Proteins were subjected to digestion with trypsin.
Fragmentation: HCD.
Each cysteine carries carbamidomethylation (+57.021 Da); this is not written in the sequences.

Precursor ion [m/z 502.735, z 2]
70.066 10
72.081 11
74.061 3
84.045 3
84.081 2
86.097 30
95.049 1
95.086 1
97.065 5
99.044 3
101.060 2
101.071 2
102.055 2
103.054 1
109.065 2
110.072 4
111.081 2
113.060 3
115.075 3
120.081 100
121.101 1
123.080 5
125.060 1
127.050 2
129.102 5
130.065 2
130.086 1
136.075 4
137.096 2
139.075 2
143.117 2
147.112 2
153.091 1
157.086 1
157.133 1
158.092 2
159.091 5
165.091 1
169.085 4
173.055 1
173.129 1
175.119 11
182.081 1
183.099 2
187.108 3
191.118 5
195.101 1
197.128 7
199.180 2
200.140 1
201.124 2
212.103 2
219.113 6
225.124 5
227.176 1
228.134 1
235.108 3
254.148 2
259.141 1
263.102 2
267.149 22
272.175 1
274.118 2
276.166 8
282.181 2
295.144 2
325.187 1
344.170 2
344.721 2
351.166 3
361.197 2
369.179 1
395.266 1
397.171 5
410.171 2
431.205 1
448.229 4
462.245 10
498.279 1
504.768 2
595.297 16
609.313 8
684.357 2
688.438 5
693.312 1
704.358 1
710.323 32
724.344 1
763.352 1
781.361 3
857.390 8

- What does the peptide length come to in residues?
  Length: 7 residues.

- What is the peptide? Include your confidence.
  FFN(deam)FSWR
ID confidence: 0.99

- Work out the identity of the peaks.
  immonium F: 120.081
y1-NH3: 158.092
immonium W: 159.091
y1: 175.119
int. FS: 235.108
int. FN(deam): 263.102
a2: 267.149
int. SW: 274.118
b2: 295.144
y2-NH3: 344.170
y2: 361.197
b3: 410.171
y3-NH3: 431.205
y3: 448.229
y4: 595.297
y5: 710.323
y6: 857.390

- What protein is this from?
  Endothelin-converting enzyme 1 (ECE1, P42892), residues 537 to 543.